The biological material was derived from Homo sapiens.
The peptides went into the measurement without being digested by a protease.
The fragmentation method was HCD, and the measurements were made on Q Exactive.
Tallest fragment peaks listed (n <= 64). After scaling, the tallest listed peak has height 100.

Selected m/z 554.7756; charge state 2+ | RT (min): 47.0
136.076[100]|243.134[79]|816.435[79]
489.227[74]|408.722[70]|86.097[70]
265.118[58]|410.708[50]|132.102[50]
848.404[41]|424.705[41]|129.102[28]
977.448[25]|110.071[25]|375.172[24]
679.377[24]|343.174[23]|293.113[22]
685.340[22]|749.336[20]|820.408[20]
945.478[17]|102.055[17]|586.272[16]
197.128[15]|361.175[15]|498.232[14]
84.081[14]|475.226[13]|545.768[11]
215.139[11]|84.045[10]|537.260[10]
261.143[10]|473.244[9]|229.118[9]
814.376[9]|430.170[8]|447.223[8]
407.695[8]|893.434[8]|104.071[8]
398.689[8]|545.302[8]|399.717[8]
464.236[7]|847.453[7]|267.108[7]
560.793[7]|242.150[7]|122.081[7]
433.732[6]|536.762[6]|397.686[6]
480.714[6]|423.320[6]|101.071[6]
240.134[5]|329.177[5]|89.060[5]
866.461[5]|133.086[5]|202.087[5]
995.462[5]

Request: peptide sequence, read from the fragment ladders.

Precursor record: m/z 554.7756 | charge 2+ | neutral mass 1107.537 Da.

y ions read from the C-terminal end; the starting point is water plus a proton (19.018):
y1 132.102: +113.084 = L/I
y2 261.143: +129.041 = E
y? 679.377: +418.234 = a gap of unknown composition
y? 816.435: +137.058 = H
y? 945.478: +129.043 = E
Subtract the last y ion from the whole peptide (MH+): 163.07 = Y

b series, reading in from the N-terminus, initial value a proton (1.007):
b2 293.113: +292.106 = maybe E + Y; order not shown
b3 430.170: +137.057 = H
b4 586.272: +156.102 = R
b5 749.336: +163.064 = Y
b6 848.404: +99.068 = V
b7 977.448: +129.044 = E
The whole peptide (MH+ - H2O) lies 113.09 above the last b ion, matching L/I

The spectrum is assigned to YEHRYVEL, calculated mass 1107.535 Da. Telling L from I takes more than these masses.

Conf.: 99%
What each peak is:
y1 132.102
y2 261.143
y5 679.377
y6 816.435
y6++ 408.722
y7 945.478
y7++ 473.244
b2 293.113
b3 430.170
b4 586.272
b5 749.336
b5++ 375.172
b6 848.404
b6++ 424.705
b7 977.448
b7++ 489.227
y2-H2O 243.134
y6-H2O++ 399.717
y7-H2O++ 464.236
b7-NH3++ 480.714
a2 265.118
a6 820.408
p-H2O++ 545.768
internal-VE 229.118
internal-EH 267.108
imm. E-H2O 84.045
imm. L/I 86.097
imm. E 102.055
imm. H 110.071
imm. Y 136.076